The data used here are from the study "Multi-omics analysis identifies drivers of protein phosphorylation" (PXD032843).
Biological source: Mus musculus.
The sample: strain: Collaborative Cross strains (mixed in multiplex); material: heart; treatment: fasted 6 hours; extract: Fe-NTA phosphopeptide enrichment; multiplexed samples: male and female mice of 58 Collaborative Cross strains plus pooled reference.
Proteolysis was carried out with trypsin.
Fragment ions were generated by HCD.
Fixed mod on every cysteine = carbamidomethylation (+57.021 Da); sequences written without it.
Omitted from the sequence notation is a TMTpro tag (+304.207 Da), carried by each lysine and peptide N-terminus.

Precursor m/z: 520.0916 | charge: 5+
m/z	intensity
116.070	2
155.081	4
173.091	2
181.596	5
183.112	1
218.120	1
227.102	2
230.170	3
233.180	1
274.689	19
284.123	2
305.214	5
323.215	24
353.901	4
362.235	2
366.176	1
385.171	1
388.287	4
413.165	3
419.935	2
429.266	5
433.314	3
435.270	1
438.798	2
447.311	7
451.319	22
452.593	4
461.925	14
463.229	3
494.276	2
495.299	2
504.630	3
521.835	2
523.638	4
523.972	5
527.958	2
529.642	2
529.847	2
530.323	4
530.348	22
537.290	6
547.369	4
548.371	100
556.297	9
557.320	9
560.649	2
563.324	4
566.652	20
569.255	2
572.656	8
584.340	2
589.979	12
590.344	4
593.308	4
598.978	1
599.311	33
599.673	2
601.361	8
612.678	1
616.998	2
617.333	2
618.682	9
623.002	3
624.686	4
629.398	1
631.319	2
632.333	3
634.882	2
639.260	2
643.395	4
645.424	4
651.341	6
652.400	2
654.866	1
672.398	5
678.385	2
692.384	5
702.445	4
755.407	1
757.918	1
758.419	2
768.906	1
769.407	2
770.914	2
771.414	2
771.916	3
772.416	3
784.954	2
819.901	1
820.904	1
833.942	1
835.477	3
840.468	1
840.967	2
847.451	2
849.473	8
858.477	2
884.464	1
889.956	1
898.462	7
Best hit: RKPS[Phospho]PEPEGEVGPPK
Assignment confidence: high, 99%
Formula: C94[13C]21H190N23[15N]6O35P
Monoisotopic mass: 2595.4243 Da
Precursor error: -1.0 ppm
Explained intensity: 60%
Backbone bonds with an ion: 10 of 14
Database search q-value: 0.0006
Protein: Interferon regulatory factor 2-binding protein 2 (Irf2bp2, E9Q1P8)
Species: Mus musculus
Neutral mass: 2595.422 Da
Order not shown by the fragments: R1-K2, P3-E6
Fragment ions: 155.081 = internal GP, 227.102 = internal PE, 274.689 = y2++, 284.123 = internal PEG, 305.214 = tag ion, 323.215 = y3++, 413.165 = internal EPEG, 438.798 = b2-NH3++, 447.311 = b2++, 451.319 = y1, 461.925 = b6+++, 494.276 = b7+++, 530.348 = b4-H3PO4++, 537.290 = b8+++, 548.371 = y2, 556.297 = b9+++, 569.255 = internal PEGEVG, 599.311 = b10+++, 632.333 = b11+++, 639.260 = internal PEPEGE, 643.395 = b6-H3PO4++, 645.424 = y3, 651.341 = b12+++, 692.384 = b6++, 702.445 = y4, 784.954 = b9-H3PO4++, 833.942 = b9++, 849.473 = b10-H3PO4++, 889.956 = b10-NH3++, 898.462 = b10++